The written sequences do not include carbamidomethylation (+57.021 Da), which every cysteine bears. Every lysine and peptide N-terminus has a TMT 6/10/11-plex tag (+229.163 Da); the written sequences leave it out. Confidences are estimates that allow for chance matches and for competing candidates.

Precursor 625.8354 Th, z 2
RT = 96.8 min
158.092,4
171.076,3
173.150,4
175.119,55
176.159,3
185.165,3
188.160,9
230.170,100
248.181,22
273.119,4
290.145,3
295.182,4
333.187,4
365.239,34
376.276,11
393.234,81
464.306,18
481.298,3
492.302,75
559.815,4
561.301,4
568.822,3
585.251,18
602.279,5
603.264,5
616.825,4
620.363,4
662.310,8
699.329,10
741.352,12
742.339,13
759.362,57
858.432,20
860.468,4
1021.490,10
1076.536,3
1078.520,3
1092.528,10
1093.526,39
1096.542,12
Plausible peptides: {"YVPPSSTDR": "high"}
Modified residues: only the fixed ones
Calculated monoisotopic mass: 1249.6506 Da
Share of listed intensity explained: 75%
Neutral mass: 1249.656 Da
Stretches of unproven order: P4-S6
Matched peaks:
intact tag 230.17
b1 393.23
b2 492.30
y7 759.36
y1 175.12
a1 365.24
y8 858.43
int(PPSSTD) 585.25
a2 464.31
y7-17 742.34
y7-18 741.35
y6 662.31
b6 860.47
precursor-18(2+) 616.83
y1-17 158.09
y2-17 273.12
y2 290.15
b8 1076.54

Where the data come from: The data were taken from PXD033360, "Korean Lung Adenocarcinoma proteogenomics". Sample from Homo sapiens. Cryo-pulverized tissue lysed in 8 M urea, reduced, alkylated, LysC/trypsin digested, TMT 10-plex labelled, high-pH reversed-phase fractionated (24 fractions), nanoLC C18 50 cm, 180 min gradient, Q Exactive DDA HCD. Protease used: trypsin. Measured on Q Exactive (HCD).